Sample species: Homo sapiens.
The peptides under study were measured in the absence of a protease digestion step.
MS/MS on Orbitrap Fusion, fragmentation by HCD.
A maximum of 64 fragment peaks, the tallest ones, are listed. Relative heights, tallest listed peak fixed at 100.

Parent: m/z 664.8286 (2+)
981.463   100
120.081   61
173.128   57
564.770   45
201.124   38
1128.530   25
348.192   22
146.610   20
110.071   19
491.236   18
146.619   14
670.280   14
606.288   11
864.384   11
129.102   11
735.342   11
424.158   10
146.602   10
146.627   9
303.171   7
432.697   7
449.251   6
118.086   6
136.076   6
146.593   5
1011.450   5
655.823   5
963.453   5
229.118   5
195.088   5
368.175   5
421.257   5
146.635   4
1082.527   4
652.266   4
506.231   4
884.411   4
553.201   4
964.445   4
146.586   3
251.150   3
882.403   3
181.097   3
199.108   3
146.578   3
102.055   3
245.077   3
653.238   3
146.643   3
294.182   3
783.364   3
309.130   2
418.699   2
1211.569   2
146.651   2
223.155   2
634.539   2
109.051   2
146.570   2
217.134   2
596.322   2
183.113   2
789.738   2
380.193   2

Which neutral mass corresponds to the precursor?
1327.643 Da. Working: subtract the proton mass 1.00728 from the m/z, then multiply by 2.

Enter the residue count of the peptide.
It has 12 residues.

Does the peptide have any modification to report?
Negative.

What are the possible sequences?
SLFPTIHGNDEV
Posterior probability: 99%

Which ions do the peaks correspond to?
118.086 → y1
670.280 → y6
783.364 → y7
884.411 → y8
981.463 → y9
491.236 → y9^2
1128.530 → y10
564.770 → y10^2
201.124 → b2
348.192 → b3
1082.527 → b10
1211.569 → b11
606.288 → b11^2
229.118 → y2-H2O
652.266 → y6-H2O
963.453 → y9-H2O
964.445 → y9-NH3
183.113 → b2-H2O
173.128 → a2
655.823 → parent-H2O^2
181.097 → PT-H2O internal
195.088 → HG internal
199.108 → PT internal
223.155 → IH-CO internal
245.077 → DE internal
251.150 → IH internal
309.130 → HGN internal
424.158 → HGND internal
449.251 → PTIH internal
102.055 → Imm-E
110.071 → Imm-H
120.081 → Imm-F

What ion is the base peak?
m/z 981.463 represents y9, namely the last 9 residues (PTIHGNDEV), charge 1+.

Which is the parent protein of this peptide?
DNA replication licensing factor MCM6 (MCM6, Q14566), residues 353 to 364.

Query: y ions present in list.
y1, y6, y7, y8, y9 and y10.